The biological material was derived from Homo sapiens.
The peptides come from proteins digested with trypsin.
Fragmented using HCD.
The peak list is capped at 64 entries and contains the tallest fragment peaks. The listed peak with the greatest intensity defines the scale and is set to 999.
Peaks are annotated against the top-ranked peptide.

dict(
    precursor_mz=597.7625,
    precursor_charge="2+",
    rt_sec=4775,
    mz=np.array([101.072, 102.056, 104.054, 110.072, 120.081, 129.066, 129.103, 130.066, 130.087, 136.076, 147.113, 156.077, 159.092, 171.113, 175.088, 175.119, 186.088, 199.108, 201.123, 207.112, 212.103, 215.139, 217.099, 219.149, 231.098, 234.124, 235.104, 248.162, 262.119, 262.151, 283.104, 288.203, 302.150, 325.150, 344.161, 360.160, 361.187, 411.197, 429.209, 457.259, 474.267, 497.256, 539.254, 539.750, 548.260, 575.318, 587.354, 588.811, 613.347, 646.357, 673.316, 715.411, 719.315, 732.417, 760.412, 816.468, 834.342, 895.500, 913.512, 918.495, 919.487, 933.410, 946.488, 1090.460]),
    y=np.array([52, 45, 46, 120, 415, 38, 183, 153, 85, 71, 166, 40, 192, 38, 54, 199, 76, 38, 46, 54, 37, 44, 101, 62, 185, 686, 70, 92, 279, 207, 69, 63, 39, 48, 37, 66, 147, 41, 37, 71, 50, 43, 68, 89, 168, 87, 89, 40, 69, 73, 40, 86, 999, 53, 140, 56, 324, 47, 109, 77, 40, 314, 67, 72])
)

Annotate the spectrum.
mz,ion
104.054,imm(M)
120.081,imm(F)
175.119,y1
212.103,internal-PN
234.124,a2
262.119,b2
262.151,y2
344.161,b3-17
360.160,y6^2+
361.187,b3
719.315,y6
834.342,y7
933.410,y8

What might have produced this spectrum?
NFVDPNMDSR
Match confidence: 98%